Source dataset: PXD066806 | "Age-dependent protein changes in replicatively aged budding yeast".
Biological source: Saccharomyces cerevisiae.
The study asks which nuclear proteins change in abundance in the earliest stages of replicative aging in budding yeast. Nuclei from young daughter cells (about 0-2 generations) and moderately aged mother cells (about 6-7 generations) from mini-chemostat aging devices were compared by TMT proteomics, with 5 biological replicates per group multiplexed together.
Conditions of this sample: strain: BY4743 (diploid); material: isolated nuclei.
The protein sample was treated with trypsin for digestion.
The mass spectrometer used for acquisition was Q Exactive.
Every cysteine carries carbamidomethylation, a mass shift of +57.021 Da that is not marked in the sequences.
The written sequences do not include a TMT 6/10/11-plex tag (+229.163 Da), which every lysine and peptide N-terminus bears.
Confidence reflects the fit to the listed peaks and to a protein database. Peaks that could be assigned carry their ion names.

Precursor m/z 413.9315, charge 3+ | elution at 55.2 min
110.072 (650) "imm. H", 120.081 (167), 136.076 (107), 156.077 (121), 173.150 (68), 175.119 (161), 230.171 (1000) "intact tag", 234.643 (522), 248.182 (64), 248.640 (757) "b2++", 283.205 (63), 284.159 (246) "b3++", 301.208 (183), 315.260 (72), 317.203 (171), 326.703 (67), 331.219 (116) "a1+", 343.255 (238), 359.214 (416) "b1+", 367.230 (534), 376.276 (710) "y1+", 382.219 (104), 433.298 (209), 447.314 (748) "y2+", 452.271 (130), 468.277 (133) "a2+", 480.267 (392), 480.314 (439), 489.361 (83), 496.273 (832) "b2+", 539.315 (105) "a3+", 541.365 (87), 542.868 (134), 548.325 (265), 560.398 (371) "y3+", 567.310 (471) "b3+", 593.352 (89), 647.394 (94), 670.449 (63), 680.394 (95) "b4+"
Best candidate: EHALLAK
Confidence: 95%
Alternatives: HEALALK (5%)
Mods: only the fixed ones; Monoisotopic mass: 1238.7753 Da; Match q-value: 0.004; Stretches of unproven order: none